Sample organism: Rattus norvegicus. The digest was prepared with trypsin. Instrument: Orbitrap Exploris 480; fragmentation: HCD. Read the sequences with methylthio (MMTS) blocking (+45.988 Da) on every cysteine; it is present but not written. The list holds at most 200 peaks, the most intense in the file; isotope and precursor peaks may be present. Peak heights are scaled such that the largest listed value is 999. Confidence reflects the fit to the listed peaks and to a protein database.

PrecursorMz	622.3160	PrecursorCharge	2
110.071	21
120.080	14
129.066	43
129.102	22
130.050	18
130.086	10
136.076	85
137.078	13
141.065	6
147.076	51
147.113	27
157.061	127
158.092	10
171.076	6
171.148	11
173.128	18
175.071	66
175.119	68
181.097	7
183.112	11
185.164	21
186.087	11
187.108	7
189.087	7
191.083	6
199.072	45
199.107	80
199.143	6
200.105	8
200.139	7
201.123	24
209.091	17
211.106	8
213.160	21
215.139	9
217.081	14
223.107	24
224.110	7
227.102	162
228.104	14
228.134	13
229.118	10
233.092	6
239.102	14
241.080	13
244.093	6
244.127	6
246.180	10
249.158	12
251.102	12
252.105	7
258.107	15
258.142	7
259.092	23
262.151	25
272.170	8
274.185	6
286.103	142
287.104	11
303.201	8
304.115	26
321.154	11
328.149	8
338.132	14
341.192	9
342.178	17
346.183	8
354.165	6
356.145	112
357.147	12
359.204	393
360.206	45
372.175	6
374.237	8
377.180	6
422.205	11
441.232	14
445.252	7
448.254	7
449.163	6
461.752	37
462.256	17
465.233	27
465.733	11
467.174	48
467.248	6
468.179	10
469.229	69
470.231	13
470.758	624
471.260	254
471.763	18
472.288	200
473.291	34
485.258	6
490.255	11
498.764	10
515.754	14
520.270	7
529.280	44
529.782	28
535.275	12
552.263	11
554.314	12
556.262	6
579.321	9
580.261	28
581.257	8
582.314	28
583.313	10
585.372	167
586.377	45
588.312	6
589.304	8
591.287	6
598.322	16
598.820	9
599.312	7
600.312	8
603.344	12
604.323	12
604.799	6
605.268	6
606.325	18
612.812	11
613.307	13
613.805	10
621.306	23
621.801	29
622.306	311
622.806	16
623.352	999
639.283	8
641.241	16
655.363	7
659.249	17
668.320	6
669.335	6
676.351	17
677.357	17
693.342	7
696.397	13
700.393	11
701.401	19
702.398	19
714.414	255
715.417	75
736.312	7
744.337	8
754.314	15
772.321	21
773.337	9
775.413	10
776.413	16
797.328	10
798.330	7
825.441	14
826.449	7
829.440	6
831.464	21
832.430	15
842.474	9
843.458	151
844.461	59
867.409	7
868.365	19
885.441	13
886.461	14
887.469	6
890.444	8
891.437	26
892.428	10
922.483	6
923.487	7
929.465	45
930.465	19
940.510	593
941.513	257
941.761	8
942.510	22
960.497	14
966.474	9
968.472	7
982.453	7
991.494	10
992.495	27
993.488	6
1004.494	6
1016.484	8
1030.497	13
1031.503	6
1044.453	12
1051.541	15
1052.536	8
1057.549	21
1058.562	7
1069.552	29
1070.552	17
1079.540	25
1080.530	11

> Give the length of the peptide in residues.
Residue count: 11.

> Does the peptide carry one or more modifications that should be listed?
No, there is none to report.

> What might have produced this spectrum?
{"SSEPEEIIPSR": "99%"}

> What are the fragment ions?
175.119 y1, 262.151 y2, 359.204 y3, 472.288 y4, 585.372 y5, 714.414 y6, 843.458 y7, 940.510 y8, 470.758 y8++, 1069.552 y9, 535.275 y9++, 175.071 b2, 304.115 b3, 659.249 b6, 158.092 y1-NH3, 341.192 y3-H2O, 342.178 y3-NH3, 696.397 y6-H2O, 825.441 y7-H2O, 923.487 y8-NH3, 461.752 y8-H2O++, 1051.541 y9-H2O, 157.061 b2-H2O, 286.103 b3-H2O, 641.241 b6-H2O, 867.409 b8-H2O, 147.076 a2, 613.307 parent-H2O++, 189.087 internal SE-CO, 199.072 internal SE-H2O, 199.107 internal EP-CO, 209.091 internal EP-H2O, 217.081 internal SE, 227.102 internal EP, 241.080 internal EE-H2O, 259.092 internal EE, 338.132 internal EPE-H2O, 354.165 internal EEI-H2O, 356.145 internal EPE, 372.175 internal EEI, 469.229 internal PEEI, 485.258 internal EEII, 582.314 internal PEEII, 228.104 internal EP 13C, 287.104 b3-H2O 13C, 357.147 internal EPE 13C, 360.206 y3 13C, 462.256 y8-H2O++ 13C, 470.231 internal PEEI 13C, 471.260 y8++ 13C, 471.763 y8++ 13C2, 473.291 y4 13C, 583.313 internal PEEII 13C, 586.377 y5 13C, 613.805 parent-H2O++ 13C, 715.417 y6 13C, 826.449 y7-H2O 13C, 844.461 y7 13C, 941.513 y8 13C, 942.510 y8 13C2, 1052.536 y9-H2O 13C, 1070.552 y9 13C

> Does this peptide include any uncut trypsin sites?
No site was missed.